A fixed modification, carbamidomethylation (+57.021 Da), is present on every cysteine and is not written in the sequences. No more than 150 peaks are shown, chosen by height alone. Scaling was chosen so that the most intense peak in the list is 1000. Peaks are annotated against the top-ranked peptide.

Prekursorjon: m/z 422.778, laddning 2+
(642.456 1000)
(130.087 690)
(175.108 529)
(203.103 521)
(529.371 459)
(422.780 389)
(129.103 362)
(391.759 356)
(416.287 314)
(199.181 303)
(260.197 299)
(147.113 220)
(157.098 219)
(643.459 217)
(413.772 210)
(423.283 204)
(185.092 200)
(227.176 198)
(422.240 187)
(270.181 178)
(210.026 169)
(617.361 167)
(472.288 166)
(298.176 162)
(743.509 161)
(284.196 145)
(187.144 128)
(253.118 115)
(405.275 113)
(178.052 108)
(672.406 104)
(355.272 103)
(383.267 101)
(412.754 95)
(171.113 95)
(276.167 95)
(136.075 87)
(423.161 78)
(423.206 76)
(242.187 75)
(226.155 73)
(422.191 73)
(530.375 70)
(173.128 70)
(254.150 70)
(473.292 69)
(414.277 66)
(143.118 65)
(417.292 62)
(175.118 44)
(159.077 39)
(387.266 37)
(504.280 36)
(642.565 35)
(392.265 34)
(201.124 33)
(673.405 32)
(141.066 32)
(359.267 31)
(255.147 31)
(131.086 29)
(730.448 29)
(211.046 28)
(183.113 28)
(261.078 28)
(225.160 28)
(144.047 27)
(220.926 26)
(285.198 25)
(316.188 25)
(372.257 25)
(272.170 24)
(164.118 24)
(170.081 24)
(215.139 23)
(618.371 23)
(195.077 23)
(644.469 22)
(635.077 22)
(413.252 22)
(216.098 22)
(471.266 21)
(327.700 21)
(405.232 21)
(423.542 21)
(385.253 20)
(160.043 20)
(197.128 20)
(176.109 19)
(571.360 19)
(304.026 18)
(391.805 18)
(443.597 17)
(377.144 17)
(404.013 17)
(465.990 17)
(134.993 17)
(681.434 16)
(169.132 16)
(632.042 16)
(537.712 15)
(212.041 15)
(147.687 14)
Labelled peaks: y1 (147.113); y2 (260.197); y3 (359.267); y4 (416.287); y5 (529.371); y6 (642.456); y7 (743.509); y7++ (372.257); b2 (203.103); b3 (316.188); y1-H2O (129.103); y1-NH3 (130.087); y2-H2O (242.187); b2-H2O (185.092); b3-H2O (298.176); a2 (175.108); precursor-H2O++ (413.772); precursor++ (422.780); internal LG-CO (143.118); internal GV (157.098); internal LG (171.113); internal TL-CO (187.144); internal TL-H2O (197.128); internal LL-CO (199.181); internal TL (215.139); internal LL (227.176); internal LGV (270.181); internal LLG (284.196); internal LLGV (383.267); a2 iso1 (176.109); internal LLG iso1 (285.198); precursor-H2O++ iso1 (414.277); y4 iso1 (417.292); precursor++ iso1 (423.283); y5 iso1 (530.375); y6 iso1 (643.459)
Interpretation: TTLLGVLK
Probability correct: 99%
Elemental formula: C39H73N9O11 | Calculated monoisotopic mass: 843.5430 Da | Bonds covered: 7 of 7 | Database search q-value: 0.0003 | Source protein: Small COPII coat GTPase SAR1A (sarA, Q559R0)

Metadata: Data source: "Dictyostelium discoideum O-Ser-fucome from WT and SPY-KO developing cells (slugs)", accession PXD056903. Species of origin: Dictyostelium discoideum. Sample details: strain: AX3; genotype: wild type; treatment: immunoprecipitation with anti-O-Ser-fucose antibody; extract: anti-FOS immunoprecipitate. Enzyme used for proteolysis: trypsin. The instrument was Q Exactive Plus, and the fragmentation method was HCD.